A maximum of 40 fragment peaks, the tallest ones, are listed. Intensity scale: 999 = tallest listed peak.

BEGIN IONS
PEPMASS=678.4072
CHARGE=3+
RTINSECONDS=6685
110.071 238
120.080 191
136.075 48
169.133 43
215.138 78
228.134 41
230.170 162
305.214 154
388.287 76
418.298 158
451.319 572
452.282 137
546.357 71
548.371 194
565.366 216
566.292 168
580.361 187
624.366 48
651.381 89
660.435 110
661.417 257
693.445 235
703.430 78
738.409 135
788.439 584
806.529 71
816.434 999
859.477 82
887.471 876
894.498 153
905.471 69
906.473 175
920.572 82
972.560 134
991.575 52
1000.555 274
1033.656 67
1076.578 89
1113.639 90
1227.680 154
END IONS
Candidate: [+304.2071]-TC[+57.0215]LHAILNILEK[+304.2071]
P(correct): 0.99
Chemical formula: C79[13C]14H159N19[15N]4O24S
Share of listed intensity explained: 71%
Backbone bonds with an ion: 10 of 11
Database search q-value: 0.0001
From protein: MKIAA0225 protein (Nup205, Q6ZQG1)
Location: 1090-1101
Peak labels:
451.319 → y1
580.361 → y2
693.445 → y3
806.529 → y4
920.572 → y5
1033.656 → y6
452.282 → y9³⁺
566.292 → b2
816.434 → b4
887.471 → b5
1000.555 → b6
1113.639 → b7
1227.680 → b8
565.366 → y7-NH3²⁺
651.381 → a3
788.439 → a4
859.477 → a5
972.560 → a6
228.134 → int. LN
110.071 → Imm-H
305.214 → cleaved tag

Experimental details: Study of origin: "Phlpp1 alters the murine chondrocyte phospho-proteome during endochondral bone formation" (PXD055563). Organism of origin: Mus musculus. Sample conditions: material: chondrocytes; extract: total protein (unenriched); fraction: 11. The peptides result from digestion with trypsin. Instrument for these spectra: Orbitrap Fusion Lumos.